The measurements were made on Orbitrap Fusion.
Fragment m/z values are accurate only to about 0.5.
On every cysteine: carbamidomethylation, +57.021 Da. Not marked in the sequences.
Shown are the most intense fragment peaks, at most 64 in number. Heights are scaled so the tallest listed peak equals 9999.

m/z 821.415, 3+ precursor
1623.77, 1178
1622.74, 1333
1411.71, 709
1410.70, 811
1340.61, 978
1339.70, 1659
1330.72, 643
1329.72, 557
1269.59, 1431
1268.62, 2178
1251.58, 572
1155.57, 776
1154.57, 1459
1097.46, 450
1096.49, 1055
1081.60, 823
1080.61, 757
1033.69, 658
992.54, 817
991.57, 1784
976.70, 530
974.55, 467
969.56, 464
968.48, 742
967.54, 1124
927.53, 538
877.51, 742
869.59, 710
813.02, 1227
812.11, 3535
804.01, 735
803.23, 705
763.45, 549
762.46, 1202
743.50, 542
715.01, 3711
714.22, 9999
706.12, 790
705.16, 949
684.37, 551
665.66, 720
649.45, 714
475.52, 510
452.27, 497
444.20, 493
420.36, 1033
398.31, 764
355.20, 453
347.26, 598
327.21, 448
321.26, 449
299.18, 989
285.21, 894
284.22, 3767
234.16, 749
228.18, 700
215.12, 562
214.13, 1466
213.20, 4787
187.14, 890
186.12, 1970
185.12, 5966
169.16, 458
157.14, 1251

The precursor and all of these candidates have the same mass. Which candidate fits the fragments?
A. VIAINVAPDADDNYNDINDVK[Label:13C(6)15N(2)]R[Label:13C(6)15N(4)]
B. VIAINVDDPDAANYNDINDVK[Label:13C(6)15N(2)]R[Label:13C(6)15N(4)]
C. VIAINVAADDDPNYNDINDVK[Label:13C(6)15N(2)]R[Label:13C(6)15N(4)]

Candidate B. Matched b and y ions: 13 for A, 19 for B and 14 for C.

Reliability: 99%
Matched peaks: y1 185.12; b2 213.20; b3 284.22; y2 321.26; y3 420.36; y5 649.45; y6 762.46; y14^2+ 812.11; y15^2+ 869.59; y7 877.51; y17-H2O^2+ 967.54; y8-NH3 974.55; y17^2+ 976.70; y8 991.57; y8 isotope 992.54; y18^2+ 1033.69; y9 1154.57; y9 isotope 1155.57; y10-NH3 1251.58; y10 1268.62; y10 isotope 1269.59; y11 1339.70; y11 isotope 1340.61; y12 1410.70; y12 isotope 1411.71; y14 1622.74; y14 isotope 1623.77